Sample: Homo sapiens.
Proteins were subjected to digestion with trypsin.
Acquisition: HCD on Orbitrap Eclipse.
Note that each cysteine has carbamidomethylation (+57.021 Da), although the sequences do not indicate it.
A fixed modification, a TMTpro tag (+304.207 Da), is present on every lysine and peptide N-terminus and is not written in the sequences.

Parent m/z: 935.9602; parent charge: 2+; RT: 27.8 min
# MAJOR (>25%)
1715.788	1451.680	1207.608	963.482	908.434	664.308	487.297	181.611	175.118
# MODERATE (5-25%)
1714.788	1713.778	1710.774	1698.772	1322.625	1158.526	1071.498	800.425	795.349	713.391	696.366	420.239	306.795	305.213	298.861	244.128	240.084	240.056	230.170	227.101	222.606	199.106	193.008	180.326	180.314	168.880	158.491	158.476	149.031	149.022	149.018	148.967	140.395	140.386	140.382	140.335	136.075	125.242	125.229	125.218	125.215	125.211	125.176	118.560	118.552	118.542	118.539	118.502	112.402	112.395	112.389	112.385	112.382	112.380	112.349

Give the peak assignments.
175.118 y1
487.297 y4
713.391 y6
800.425 y7
963.482 y8
1207.608 y10
1322.625 y11
1451.680 y12
420.239 b1
664.308 b3
795.349 b4
908.434 b5
1071.498 b6
1158.526 b7
696.366 y6-NH3
136.075 immonium Y
305.213 whole tag

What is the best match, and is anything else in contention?
DEDMLYSPELAQR (confident)

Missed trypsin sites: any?
No.

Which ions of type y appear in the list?
y1, y4, y6, y7, y8, y10, y11 and y12.